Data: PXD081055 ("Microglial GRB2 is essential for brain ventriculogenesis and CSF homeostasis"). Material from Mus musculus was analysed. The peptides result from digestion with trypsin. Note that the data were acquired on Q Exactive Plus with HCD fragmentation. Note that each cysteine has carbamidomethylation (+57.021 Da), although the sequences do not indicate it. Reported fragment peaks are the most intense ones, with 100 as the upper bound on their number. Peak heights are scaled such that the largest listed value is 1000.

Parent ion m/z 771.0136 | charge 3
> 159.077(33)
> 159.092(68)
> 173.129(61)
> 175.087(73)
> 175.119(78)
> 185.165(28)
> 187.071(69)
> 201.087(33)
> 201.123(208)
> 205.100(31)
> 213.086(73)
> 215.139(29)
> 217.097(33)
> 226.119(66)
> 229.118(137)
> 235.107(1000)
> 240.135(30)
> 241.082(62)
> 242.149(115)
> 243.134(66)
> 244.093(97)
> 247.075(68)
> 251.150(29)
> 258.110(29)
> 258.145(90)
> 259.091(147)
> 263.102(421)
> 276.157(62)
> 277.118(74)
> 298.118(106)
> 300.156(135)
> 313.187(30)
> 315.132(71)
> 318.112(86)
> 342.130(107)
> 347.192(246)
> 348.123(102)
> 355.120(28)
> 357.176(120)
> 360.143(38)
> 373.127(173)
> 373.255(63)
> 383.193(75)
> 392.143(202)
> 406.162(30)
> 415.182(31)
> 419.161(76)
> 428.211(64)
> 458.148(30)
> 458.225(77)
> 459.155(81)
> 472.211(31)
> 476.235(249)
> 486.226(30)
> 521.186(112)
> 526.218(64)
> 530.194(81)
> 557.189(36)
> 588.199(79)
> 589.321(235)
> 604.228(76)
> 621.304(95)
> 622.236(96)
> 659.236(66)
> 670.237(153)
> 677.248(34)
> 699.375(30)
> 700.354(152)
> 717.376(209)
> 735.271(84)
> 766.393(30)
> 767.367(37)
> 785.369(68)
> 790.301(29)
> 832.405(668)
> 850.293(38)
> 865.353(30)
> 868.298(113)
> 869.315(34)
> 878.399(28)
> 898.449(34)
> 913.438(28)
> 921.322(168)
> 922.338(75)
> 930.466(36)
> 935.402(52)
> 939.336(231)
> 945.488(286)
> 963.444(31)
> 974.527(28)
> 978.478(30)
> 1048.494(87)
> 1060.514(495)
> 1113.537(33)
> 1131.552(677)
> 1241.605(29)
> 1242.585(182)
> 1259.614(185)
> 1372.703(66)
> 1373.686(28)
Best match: DFEETMDALQADIDQLEAEK - 0.99
Modifications: none; Chemical formula: C97H151N23O40S; Calculated monoisotopic mass: 2310.0209 Da; Error: -0.9 ppm; Share of listed intensity explained: 78%; Bonds covered: 16 of 19; Measured neutral mass: 2310.019 Da; Residues the ladder does not order: D1-F2, M6-D7, E19-K20
Peak identities: internal-DA-CO at 159.077; internal-DA at 187.071; internal-EA at 201.087; internal-DI-CO at 201.123; internal-LE-CO at 215.139; internal-DI at 229.118; a(2) at 235.107; internal-EE-H2O at 241.082; internal-LQ at 242.149; internal-LE at 243.134; internal-DQ at 244.093; internal-MD at 247.075; y(2)-H2O at 258.145; internal-EE at 259.091; b(2) at 263.102; y(2) at 276.157; internal-FE at 277.118; internal-DAL at 300.156; internal-ALQ at 313.187; internal-QAD at 315.132; internal-MDA at 318.112; internal-EET-H2O at 342.130; y(3) at 347.192; internal-TMD at 348.123; internal-IDQ at 357.176; internal-EET at 360.143; b(3) at 392.143; internal-FEE at 406.162; internal-ADID at 415.182; internal-TMDA at 419.161; internal-DALQ at 428.211; y(4)-H2O at 458.225; y(4) at 476.235; b(4) at 521.186; y(5) at 589.321; b(5)-H2O at 604.228; y(11)-H2O++ at 621.304; b(5) at 622.236; y(6)-H2O at 699.375; y(6)-NH3 at 700.354; y(6) at 717.376; b(6)-H2O at 735.271; y(7) at 832.405; b(7)-H2O at 850.293; b(7) at 868.298; b(8)-H2O at 921.322; b(8) at 939.336; y(8) at 945.488; y(9) at 1060.514; y(10)-H2O at 1113.537; y(10) at 1131.552; y(11)-H2O at 1241.605; y(11)-NH3 at 1242.585; y(11) at 1259.614; y(12) at 1372.703